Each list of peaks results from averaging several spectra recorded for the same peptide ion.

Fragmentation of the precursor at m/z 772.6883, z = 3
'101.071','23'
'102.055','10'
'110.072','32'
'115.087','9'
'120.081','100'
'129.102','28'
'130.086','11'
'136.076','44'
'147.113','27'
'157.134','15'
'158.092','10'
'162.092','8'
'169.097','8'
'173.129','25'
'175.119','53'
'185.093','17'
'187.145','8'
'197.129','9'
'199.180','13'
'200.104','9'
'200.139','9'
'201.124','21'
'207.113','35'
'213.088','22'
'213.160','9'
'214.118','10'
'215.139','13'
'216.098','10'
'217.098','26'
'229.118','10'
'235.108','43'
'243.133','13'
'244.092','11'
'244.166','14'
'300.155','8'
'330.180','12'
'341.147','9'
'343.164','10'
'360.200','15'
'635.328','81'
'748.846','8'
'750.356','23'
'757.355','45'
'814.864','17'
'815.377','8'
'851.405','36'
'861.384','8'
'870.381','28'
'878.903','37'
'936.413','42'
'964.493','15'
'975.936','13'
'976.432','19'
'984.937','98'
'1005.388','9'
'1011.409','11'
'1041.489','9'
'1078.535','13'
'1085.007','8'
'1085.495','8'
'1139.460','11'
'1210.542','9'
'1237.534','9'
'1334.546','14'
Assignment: FSLPDQDGEQVNLTDFQGQR with a sodium ion in place of a proton (+21.982 Da); the site is not settled
Confidence: very high
Taxon: Escherichia coli
Fragment ions: y(1) (175.119), y(3) (360.200), y(5) (635.328), y(6) (750.356), y(7) (851.405), y(8) (964.493), y(9) (1078.535), y(14)^2 (814.864), y(15)^2 (878.903), y(16)^2 (936.413), y(17)^2 (984.937), y(18)^2 (1041.489), y(19)^2 (1085.007), b(2) (235.108), b(9) (1011.409), b(10) (1139.460), y(1)-17 (158.092), y(15)-17^2 (870.381), y(17)-18^2 (975.936), y(17)-17^2 (976.432), b(2)-18 (217.098), b(3)-18 (330.180), b(12)-18 (1334.546), a(2) (207.113), internal-SL-28 (173.129), internal-PD-28 (185.093), internal-LT-28 (187.145), internal-LT-18 (197.129), internal-SL (201.124), internal-PD (213.088), internal-VN (214.118), internal-LT (215.139), internal-DQ-28 (216.098), internal-DQ (244.092), internal-PDQ (341.147), Q immonium (101.071), E immonium (102.055), F immonium (120.081), y(14)^2 M+1 (815.377), y(19)^2 M+1 (1085.495)

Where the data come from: organism=Escherichia coli. The method of fragmentation was HCD.